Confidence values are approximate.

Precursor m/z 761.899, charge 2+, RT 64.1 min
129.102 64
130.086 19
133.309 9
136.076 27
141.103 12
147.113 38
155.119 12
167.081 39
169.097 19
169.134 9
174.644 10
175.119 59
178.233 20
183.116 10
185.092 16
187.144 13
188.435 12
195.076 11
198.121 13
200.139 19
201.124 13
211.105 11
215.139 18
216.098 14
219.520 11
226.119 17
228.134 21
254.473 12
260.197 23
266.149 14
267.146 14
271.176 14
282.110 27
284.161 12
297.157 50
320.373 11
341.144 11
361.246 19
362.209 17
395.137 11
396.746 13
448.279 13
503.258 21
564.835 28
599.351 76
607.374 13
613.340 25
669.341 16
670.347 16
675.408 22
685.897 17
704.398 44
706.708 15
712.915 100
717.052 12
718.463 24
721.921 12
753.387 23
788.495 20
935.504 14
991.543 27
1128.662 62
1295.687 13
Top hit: NLS[Phospho]PDKINLSTLK
Confidence in the match: high, 99%
Modified residues: phosphorylation on S3
Cleavages seen: 8 of 12
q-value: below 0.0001
Peak identities: [(129.102, "y1-H2O"), (130.086, "y1-NH3"), (147.113, "y1"), (200.139, "a2"), (211.105, "b2-NH3"), (228.134, "b2"), (260.197, "y2"), (297.157, "b3-H3PO4"), (361.246, "y3"), (395.137, "b3"), (448.279, "y4"), (564.835, "y10++"), (599.351, "y11-H3PO4++"), (675.408, "y6"), (712.915, "p-H3PO4++"), (753.387, "p-NH3++"), (788.495, "y7"), (1128.662, "y10")]

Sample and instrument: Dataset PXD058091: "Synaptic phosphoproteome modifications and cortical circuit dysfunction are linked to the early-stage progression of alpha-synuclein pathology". Sample from Mus musculus. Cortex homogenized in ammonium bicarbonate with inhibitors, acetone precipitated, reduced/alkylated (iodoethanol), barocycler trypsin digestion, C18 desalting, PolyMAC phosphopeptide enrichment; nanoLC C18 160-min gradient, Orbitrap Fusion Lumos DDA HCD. Conditions of this sample: strain: C57; material: sensorimotor cortex homogenate; treatment: alpha-synuclein preformed fibrils; time: 3 months post-injection; extract: phosphopeptide enrichment (PolyMAC). Cleaved with trypsin. Fragment spectra were generated by HCD and measured on Orbitrap Fusion Lumos.